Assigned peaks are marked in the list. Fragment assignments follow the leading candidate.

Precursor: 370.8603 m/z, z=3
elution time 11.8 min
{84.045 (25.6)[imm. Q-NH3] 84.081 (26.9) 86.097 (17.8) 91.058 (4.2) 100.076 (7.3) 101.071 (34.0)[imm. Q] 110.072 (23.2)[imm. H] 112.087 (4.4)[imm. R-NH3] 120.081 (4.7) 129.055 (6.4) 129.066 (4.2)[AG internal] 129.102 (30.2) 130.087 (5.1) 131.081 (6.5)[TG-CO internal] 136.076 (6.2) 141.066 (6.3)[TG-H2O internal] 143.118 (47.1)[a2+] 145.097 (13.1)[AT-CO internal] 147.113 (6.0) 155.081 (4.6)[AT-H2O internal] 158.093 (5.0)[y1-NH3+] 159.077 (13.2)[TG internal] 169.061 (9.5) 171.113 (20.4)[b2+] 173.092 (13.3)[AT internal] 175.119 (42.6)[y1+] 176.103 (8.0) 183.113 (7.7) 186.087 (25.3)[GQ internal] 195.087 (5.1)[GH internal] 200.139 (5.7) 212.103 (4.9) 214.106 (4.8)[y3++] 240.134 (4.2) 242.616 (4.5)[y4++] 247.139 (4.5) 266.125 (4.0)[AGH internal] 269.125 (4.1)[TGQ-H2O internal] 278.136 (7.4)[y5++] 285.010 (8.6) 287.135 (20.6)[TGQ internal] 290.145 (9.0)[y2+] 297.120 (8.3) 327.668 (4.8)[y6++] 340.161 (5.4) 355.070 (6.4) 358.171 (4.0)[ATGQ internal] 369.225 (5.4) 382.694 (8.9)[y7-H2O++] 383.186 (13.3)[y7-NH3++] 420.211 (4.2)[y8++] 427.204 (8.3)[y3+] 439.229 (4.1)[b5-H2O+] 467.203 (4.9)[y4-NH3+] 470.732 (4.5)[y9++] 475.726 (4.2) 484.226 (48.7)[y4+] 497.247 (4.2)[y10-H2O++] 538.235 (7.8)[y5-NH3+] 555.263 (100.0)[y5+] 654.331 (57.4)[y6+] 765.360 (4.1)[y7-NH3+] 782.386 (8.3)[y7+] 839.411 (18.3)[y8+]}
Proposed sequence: VATGQVAGHDR
Reliability: very strong, 99%
Molecular formula: C45H75N17O16; Calculated mass: 1109.5578 Da; Intensity explained: 77%; Bonds covered: 9 of 10; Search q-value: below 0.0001; Protein match: EML1_2 (MEDL_64875, A0A8S3VAL6); Protein positions: 13-23; Species: Mytilus edulis; Observed mass: 1109.559 Da; Residues the ladder does not order: V1-A2

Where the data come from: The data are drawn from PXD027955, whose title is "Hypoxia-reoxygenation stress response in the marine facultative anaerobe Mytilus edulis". The sample originates from Mytilus edulis. The sample: material: digestive gland mitochondria; extract: phosphoprotein enrichment; treatment: hypoxia-reoxygenation (10 min anoxia, 15 min reoxygenation). The digestion used trypsin. Tandem mass spectra were obtained on Q Exactive.